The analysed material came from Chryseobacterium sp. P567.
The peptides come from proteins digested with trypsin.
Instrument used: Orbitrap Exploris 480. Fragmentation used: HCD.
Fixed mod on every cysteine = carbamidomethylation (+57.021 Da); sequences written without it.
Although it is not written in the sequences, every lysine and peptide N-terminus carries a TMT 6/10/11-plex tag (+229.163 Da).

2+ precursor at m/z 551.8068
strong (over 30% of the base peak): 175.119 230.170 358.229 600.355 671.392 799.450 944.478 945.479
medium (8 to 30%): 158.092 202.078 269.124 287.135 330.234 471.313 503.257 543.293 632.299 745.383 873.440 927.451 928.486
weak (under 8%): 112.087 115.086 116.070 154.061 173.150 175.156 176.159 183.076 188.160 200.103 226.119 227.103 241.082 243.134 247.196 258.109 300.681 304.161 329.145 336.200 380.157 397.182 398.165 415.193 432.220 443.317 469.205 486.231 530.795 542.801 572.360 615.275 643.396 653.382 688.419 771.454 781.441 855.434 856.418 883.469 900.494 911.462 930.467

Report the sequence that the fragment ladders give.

The precursor ion at m/z 551.8068 carries charge 2+, so its neutral mass is 1101.599 Da.

Start at 19.018 (water plus a proton) and follow the y series from the C-terminus:
y1 175.119: +156.101 = R
y2 304.161: +129.042 = E
y3 432.220: +128.059 = Q
y4 503.257: +71.037 = A
y5 632.299: +129.042 = E
y6 745.383: +113.084 = L/I
Whole peptide (MH+) minus the last y ion: 357.22 = Q with the terminal +229.16

b ions, from the N-terminus, starting at a proton (1.007):
b1 358.229: +357.222 = Q with the terminal +229.16
b2 471.313: +113.084 = L/I
b3 600.355: +129.042 = E
b4 671.392: +71.037 = A
b5 799.450: +128.058 = Q
b6 928.486: +129.036 = E
Delta mass, final b ion to full peptide (MH+ minus water): 156.11 = R

The matching peptide is QIEAQER; 1101.598 Da is its calculated mass. Telling L from I takes more than these masses.

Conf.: almost certain
Interpreted peaks: 175.119 is y1 +R, 304.161 is y2 +E, 432.220 is y3 +Q, 503.257 is y4 +A, 632.299 is y5 +E, 745.383 is y6 +I, 358.229 is b1 +Q, 471.313 is b2 +I, 600.355 is b3 +E, 671.392 is b4 +A, 799.450 is b5 +Q, 928.486 is b6 +E, 158.092 is y1-NH3, 287.135 is y2-NH3, 415.193 is y3-NH3, 486.231 is y4-NH3, 615.275 is y5-NH3, 653.382 is b4-H2O, 781.441 is b5-H2O, 911.462 is b6-NH3, 330.234 is a1, 443.317 is a2, 572.360 is a3, 643.396 is a4, 771.454 is a5, 900.494 is a6, 542.801 is precursor-H2O++, 543.293 is precursor-NH3++, 200.103 is int. AQ, 243.134 is int. IE, 258.109 is int. QE, 329.145 is int. EAQ, 112.087 is R-NH3 immonium, 230.170 is cleaved tag